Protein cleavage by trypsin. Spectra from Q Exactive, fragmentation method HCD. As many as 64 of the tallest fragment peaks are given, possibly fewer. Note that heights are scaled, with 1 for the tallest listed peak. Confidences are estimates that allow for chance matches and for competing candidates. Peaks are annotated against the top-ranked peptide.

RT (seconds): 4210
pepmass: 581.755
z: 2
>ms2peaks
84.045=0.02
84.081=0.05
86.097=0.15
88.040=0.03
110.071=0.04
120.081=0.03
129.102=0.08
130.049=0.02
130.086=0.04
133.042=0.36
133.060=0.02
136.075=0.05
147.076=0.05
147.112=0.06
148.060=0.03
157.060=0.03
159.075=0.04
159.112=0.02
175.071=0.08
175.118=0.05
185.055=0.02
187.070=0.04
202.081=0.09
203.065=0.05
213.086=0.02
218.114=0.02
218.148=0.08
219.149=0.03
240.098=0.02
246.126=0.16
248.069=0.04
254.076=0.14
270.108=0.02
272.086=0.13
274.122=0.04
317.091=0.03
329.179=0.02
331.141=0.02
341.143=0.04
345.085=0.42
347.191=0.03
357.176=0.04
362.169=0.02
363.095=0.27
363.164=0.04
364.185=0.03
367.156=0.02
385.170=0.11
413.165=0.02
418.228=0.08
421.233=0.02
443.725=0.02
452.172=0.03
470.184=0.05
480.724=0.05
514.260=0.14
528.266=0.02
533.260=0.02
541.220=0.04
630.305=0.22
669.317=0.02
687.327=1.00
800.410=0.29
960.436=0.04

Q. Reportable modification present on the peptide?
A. The answer is yes: carbamidomethylation on C3.

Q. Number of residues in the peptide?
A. It contains 11 residues.

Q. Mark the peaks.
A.
* 84.045 = Imm-E-H2O
* 84.081 = Imm-K-NH3
* 86.097 = Imm-L/I
* 88.040 = a1
* 129.102 = y1-H2O
* 130.086 = y1-NH3
* 133.042 = Imm-C(cam)
* 147.112 = y1
* 159.075 = DA-CO internal
* 175.071 = a2
* 185.055 = b2-H2O
* 187.070 = DA internal
* 203.065 = b2
* 213.086 = PD internal
* 218.148 = y2
* 219.149 = y2 iso1
* 246.126 = C[+57.0215]I-CO internal
* 248.069 = SC[+57.0215] internal
* 270.108 = GPD internal
* 274.122 = C[+57.0215]I internal
* 329.179 = y3-H2O
* 331.141 = C[+57.0215]IG internal
* 341.143 = GPDA internal
* 345.085 = b3-H2O
* 347.191 = y3
* 363.095 = b3
* 413.165 = PDAE internal
* 418.228 = y4
* 480.724 = y9++
* 630.305 = y6
* 669.317 = y7-H2O
* 687.327 = y7
* 800.410 = y8
* 960.436 = y9

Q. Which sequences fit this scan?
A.
* DSC[+57.0215]IGPDAEAK [secure, 99%]

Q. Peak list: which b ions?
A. b2 and b3.